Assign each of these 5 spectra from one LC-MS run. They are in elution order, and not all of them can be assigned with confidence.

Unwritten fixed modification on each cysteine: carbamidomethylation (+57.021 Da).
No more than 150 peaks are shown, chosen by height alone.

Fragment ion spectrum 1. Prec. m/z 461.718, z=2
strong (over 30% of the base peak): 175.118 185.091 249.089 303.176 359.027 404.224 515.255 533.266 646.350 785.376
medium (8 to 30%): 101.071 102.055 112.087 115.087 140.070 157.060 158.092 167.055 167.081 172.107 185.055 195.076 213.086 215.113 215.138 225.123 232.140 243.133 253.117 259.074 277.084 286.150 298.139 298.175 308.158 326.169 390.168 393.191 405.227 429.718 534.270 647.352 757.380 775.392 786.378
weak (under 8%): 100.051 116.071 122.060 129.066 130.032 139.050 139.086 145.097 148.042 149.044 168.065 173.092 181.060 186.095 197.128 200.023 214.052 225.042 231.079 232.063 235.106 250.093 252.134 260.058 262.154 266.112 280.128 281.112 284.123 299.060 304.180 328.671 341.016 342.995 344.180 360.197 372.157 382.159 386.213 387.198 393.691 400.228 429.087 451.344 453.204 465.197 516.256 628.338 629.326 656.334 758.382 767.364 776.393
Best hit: M(ox)ELETAGR
Match confidence: 99%
Cleavages seen: 7 of 7; Precursor neutral mass: 921.421 Da
Annotation:
  533.266 y5
  404.224 y4
  646.350 y6
  249.089 a2
  303.176 y3
  175.118 y1
  515.255 y5-H2O
  277.084 b2
  158.092 y1-NH3
  215.113 y2-NH3
  647.352 y6 iso1
  213.086 b2-CH4SO
  259.074 b2-H2O
  534.270 y5 iso1
  326.169 b3-CH4SO
  775.392 y7
  232.140 y2
  390.168 b3
  286.150 y3-NH3
  757.380 y7-H2O
  102.055 imm(E)
  405.227 y4 iso1
  112.087 imm(R-NH3)
  429.718 precursor-CH4SO²⁺
  101.071 int AG-CO
  225.123 int EL-H2O
  243.133 int EL
  215.138 int EL-CO
  387.198 y4-NH3
  776.393 y7 iso1
  250.093 a2 iso1
  516.256 y5-H2O iso1
  173.092 int TA
  758.382 y7-H2O iso1
  386.213 y4-H2O
  344.180 int LET
  453.204 precursor-NH3²⁺
  628.338 y6-H2O
  145.097 int TA-CO
  629.326 y6-NH3
  129.066 int AG
  304.180 y3 iso1
  372.157 b3-H2O

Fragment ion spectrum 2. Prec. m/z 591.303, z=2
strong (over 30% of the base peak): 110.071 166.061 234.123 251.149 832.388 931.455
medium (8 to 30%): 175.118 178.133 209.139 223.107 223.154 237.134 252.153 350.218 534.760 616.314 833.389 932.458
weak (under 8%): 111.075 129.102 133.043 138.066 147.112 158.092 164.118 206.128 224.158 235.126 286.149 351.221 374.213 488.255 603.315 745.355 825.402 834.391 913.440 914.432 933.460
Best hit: LHVSEQNAQR
Match confidence: 99%
Cleavages seen: 8 of 9; Precursor neutral mass: 1180.591 Da
Annotation:
  251.149 b2
  110.071 imm(H)
  832.388 y7
  931.455 y8
  209.139 int HV-CO
  223.154 a2
  932.458 y8 iso1
  833.389 y7 iso1
  237.134 int HV
  175.118 y1
  350.218 b3
  616.314 y5
  252.153 b2 iso1
  534.760 y9²⁺
  933.460 y8 iso2
  913.440 y8-H2O
  158.092 y1-NH3
  834.391 y7 iso2
  914.432 y8-NH3
  745.355 y6
  286.149 y2-NH3
  111.075 imm(H) iso1
  351.221 b3 iso1
  374.213 y3
  488.255 y4
  224.158 a2 iso1

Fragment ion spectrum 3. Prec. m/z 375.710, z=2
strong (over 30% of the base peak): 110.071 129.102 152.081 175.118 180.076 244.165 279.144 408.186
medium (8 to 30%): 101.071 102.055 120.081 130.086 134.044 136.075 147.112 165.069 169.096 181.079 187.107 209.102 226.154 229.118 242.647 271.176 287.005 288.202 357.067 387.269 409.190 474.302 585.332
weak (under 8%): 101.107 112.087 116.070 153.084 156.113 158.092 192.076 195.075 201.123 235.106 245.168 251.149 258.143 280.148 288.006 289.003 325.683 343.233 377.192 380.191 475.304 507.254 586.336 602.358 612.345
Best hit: unassigned
Precursor neutral mass: 749.405 Da

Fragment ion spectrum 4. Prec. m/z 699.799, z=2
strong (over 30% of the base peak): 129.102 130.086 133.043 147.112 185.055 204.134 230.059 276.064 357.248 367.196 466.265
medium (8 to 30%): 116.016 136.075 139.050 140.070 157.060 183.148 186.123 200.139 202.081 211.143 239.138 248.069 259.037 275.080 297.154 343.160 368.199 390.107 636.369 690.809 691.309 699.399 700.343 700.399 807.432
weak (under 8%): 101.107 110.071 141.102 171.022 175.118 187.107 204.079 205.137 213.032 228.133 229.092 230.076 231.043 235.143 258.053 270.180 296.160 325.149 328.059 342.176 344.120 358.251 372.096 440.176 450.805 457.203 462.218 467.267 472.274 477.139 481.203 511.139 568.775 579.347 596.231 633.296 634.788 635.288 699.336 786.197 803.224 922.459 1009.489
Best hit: CDNSDGNGLVYGK
Match confidence: 99%
Cleavages seen: 10 of 12; Precursor neutral mass: 1397.583 Da
Annotation:
  204.134 y2
  367.196 y3
  133.043 a1
  129.102 y1-H2O
  147.112 y1
  276.064 b2
  130.086 y1-NH3
  466.265 y4
  136.075 imm(Y)
  186.123 y2-H2O
  390.107 b3
  807.432 y8
  248.069 a2
  368.199 y3 iso1
  636.369 y6
  202.081 int NS
  922.459 y9
  803.224 b8-NH3
  229.092 int GNG
  467.267 y4 iso1
  372.096 b3-H2O
  270.180 int GLV
  579.347 y5
  187.107 y2-NH3
  101.107 imm(K)
  477.139 b4
  342.176 int GNGL
  1009.489 y10
  205.137 y2 iso1
  258.053 b2-H2O
  230.076 int DN
  344.120 int DGNG

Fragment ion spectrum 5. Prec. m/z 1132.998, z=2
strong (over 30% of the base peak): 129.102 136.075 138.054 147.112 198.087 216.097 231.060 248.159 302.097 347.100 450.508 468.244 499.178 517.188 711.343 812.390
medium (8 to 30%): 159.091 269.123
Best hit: DDANTIYTNCWVTGWGYTK
Match confidence: 90%
Cleavages seen: 8 of 18; Precursor neutral mass: 2263.981 Da
Annotation:
  812.390 y7
  499.178 b5-H2O
  468.244 y4
  231.060 b2
  136.075 imm(Y)
  129.102 y1-H2O
  517.188 b5
  711.343 y6
  198.087 int NT-H2O
  147.112 y1
  216.097 int NT
  248.159 y2
  302.097 b3
  159.091 imm(W)

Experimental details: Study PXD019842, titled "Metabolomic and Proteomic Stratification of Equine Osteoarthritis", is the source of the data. The sample was obtained from Equus caballus. Synovial fluid from horses with varying osteoarthritis severity was analysed by label-free proteomics, both native and after ProteoMiner depletion. The study aims to find protein markers that stratify osteoarthritis severity. Experimental condition: material: synovial fluid; extract: ProteoMiner depleted. Proteolysis: trypsin. Data acquired on Q Exactive.